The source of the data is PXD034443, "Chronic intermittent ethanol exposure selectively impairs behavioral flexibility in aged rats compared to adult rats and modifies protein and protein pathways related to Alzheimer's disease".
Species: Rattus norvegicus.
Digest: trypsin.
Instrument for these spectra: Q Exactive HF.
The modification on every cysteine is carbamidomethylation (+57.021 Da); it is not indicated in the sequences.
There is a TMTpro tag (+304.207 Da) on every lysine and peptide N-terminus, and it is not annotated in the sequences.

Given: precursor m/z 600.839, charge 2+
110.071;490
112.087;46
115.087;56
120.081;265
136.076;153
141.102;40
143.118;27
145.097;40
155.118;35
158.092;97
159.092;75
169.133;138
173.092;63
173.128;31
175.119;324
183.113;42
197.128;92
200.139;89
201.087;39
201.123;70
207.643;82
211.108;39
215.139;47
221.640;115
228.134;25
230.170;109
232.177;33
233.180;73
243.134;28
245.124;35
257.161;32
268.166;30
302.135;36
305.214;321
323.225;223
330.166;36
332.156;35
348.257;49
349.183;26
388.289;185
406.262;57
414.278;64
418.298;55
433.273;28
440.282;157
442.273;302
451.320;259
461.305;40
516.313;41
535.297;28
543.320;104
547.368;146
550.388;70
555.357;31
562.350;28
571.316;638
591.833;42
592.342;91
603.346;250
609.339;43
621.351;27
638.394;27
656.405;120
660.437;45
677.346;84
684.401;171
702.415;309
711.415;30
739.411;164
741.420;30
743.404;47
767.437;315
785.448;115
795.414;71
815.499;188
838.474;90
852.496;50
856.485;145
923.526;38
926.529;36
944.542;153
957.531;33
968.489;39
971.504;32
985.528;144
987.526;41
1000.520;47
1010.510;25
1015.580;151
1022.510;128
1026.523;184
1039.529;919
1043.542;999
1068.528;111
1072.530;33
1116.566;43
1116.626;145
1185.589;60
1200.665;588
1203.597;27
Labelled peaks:
y1 +R	175.119
y3 +SS	349.183
y5 +FL	609.339
y6 +W	795.414
b1 +T	406.262
b2 +W	592.342
b3 +F	739.411
b4 +L	852.496
y1-NH3	158.092
y2-NH3	245.124
y3-NH3	332.156
a3	711.415
prec-H2O++	591.833
prec	1200.665
imm(R-NH3)	112.087
imm(F)	120.081
imm(W)	159.092
whole tag	305.214
Best candidate: TWFLSSR
Estimated probability: 90%
Share of listed intensity explained: 19%
Bonds covered: 5 of 6
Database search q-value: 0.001
Observed mass: 1199.663 Da
Order taken from the database: none
Further peaks fit a co-eluting peptide: HEITAEIVSLEVR, 3+, precursor 600.68. Ions: y4 516.313, b2 571.316, y5 603.346, b3 684.401, y6 702.415, b4 785.448, y7 815.499, b5 856.485, y8 944.542, b6 985.528, y9 1015.580, y10 1116.626